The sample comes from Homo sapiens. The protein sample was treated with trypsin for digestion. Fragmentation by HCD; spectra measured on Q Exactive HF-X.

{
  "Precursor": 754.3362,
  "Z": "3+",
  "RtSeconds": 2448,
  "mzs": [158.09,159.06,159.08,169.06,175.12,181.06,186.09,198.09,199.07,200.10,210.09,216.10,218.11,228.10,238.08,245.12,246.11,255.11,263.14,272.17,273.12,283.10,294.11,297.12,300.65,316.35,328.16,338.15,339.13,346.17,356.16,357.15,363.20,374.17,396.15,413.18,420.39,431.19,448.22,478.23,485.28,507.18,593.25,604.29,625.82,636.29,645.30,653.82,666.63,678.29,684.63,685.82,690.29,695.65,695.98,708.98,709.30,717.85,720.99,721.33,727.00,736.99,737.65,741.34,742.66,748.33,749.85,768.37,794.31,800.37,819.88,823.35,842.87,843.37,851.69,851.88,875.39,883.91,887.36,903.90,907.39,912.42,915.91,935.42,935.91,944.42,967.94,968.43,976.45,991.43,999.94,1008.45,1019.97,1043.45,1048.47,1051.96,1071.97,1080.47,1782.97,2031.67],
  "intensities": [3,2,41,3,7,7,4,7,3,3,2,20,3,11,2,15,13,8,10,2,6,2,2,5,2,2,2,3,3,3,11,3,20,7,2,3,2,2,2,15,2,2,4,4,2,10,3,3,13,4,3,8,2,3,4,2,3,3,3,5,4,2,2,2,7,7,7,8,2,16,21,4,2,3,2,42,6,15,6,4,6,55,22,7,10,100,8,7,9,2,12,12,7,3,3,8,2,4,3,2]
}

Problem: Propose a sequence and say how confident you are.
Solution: TGSQGQCTQVRVEFM[+15.9949]DDTSR (0.99)

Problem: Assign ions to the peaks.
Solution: {"y1-NH3": 158.09, "b2": 159.08, "y1": 175.12, "internal QG": 186.09, "internal SQ-H2O": 198.09, "internal SQ": 216.10, "a3": 218.11, "b3-H2O": 228.10, "y2-NH3": 245.12, "b3": 246.11, "internal GSQ-H2O": 255.11, "internal GSQ": 273.12, "y3-NH3": 346.17, "b4-H2O": 356.16, "y3": 363.20, "b4": 374.17, "b5-H2O": 413.18, "b5": 431.19, "y4": 478.23, "internal TQVR": 485.28, "y5": 593.25, "y10-CH4SO 2+": 604.29, "y10 2+": 636.29, "y11-CH4SO 2+": 653.82, "y11 2+": 685.82, "y12-CH4SO 2+": 717.85, "y12-NH3 2+": 741.34, "parent-H2O 3+": 748.33, "y12 2+": 749.85, "y13-CH4SO 2+": 768.37, "y13 2+": 800.37, "y14-CH4SO 2+": 819.88, "y7-CH4SO": 823.35, "y14-H2O 2+": 842.87, "y14-NH3 2+": 843.37, "y14 2+": 851.88, "y15-CH4SO 2+": 883.91, "y7": 887.36, "y15-NH3 2+": 907.39, "y16-CH4SO 2+": 912.42, "y15 2+": 915.91, "y16-H2O 2+": 935.42, "y16-NH3 2+": 935.91, "y16 2+": 944.42, "y17-CH4SO 2+": 976.45, "b18-H2O 2+": 991.43, "y17-NH3 2+": 999.94, "y17 2+": 1008.45, "y18-CH4SO 2+": 1019.97, "y18-NH3 2+": 1043.45, "y19-CH4SO 2+": 1048.47, "y18 2+": 1051.96, "y19-NH3 2+": 1071.97, "y19 2+": 1080.47}

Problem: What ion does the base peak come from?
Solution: Ion: y16 2+. m/z: 944.42. Corresponds to the last 16 residues (GQCTQVRVEFMDDTSR), charge 2+.

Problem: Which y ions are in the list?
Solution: y1, y3, y4, y5, y7, y10, y11, y12, y13, y14, y15, y16, y17, y18 and y19.

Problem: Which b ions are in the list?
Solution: b2, b3, b4 and b5.

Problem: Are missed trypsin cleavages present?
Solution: Missed cleavages: 1; C-terminal to R11.